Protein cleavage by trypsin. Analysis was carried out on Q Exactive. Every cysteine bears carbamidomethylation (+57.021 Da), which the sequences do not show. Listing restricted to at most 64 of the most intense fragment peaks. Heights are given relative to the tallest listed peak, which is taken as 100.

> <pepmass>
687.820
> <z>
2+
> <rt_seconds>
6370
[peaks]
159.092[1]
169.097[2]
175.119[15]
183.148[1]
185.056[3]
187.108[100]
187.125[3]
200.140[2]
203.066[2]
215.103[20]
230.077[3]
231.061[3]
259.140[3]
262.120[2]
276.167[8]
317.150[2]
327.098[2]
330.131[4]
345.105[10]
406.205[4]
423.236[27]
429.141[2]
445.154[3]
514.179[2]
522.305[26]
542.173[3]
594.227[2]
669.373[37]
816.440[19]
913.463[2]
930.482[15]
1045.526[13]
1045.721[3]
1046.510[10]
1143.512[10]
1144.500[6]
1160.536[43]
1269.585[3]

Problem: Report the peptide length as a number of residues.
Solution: Residue count: 11.

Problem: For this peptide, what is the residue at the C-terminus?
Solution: R = arginine.

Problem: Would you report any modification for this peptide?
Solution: No modifications to list.

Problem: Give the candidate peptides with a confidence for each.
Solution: DVDDNFFVFTR
Probability: 0.99

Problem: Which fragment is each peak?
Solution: y1 = 175.119, a2 = 187.108, internal-DD-CO = 203.066, b2 = 215.103, internal-DN = 230.077, internal-DD = 231.061, y2-NH3 = 259.140, internal-NF = 262.120, y2 = 276.167, b3 = 330.131, internal-DDN = 345.105, y3-NH3 = 406.205, y3 = 423.236, b4 = 445.154, y4 = 522.305, b5-NH3 = 542.173, y5 = 669.373, y6 = 816.440, y7-NH3 = 913.463, y7 = 930.482, y9-NH3 = 1143.512, y9 = 1160.536

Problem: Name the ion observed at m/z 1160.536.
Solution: That peak, m/z 1160.536, is y9: the last 9 residues (DDNFFVFTR), charge 1+.

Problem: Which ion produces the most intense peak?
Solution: The ion observed at m/z 187.108 is a2. It represents the first 2 residues (DV), charge 1+, minus CO.

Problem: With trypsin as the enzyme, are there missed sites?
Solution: Zero.

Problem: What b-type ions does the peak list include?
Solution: b2, b3 and b4.